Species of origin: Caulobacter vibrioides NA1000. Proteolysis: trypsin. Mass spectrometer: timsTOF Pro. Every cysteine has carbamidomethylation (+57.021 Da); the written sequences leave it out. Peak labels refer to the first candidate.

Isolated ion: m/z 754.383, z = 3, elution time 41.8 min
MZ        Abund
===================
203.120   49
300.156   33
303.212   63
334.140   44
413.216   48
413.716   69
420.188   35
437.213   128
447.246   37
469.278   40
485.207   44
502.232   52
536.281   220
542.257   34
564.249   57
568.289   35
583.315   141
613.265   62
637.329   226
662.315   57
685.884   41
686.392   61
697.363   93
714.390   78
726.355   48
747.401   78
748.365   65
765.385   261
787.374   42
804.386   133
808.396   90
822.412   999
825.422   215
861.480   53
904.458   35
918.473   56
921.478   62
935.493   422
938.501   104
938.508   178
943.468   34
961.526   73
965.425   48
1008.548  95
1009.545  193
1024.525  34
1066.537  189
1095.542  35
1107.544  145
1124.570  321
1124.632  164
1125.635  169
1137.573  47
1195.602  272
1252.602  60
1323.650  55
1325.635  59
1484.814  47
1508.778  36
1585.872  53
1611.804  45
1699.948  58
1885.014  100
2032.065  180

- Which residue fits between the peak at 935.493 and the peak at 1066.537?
  Spacing 131.044 -> methionine (M), residue mass 131.040.

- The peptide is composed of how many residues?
  Number of residues: 22.

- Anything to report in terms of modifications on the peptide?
  The answer is no.

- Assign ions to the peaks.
  y3 +FDR: 437.213
y4 +V: 536.281
y5 +T: 637.329
y6 +Q: 765.385
y7 +G: 822.412
y8 +I: 935.493
y9 +M: 1066.537
y10 +A: 1137.573
y11 +D: 1252.602
y12 +A: 1323.650
y12^2+: 662.315
b6: 469.278
b7 +N: 583.315
b8 +N: 697.363
b9 +Q: 825.422
b10 +L: 938.508
b11 +A: 1009.545
b12 +D: 1124.570
b13 +A: 1195.602
y3-NH3: 420.188
y8-NH3: 918.473
b9-NH3: 808.396
b10-NH3: 921.478
b12-NH3: 1107.544
int LAD: 300.156

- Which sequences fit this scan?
  VIAGGANNQLADAMIGQTVFDR
Confidence: 0.99
Apparently also in the isolation window: VMFGEITNPQLATITDLDKR/3 at m/z 754.73, with y2 303.212, b5 564.249, y6 747.401, y8 961.526, y13 1484.814, y17 1885.014, y18 2032.065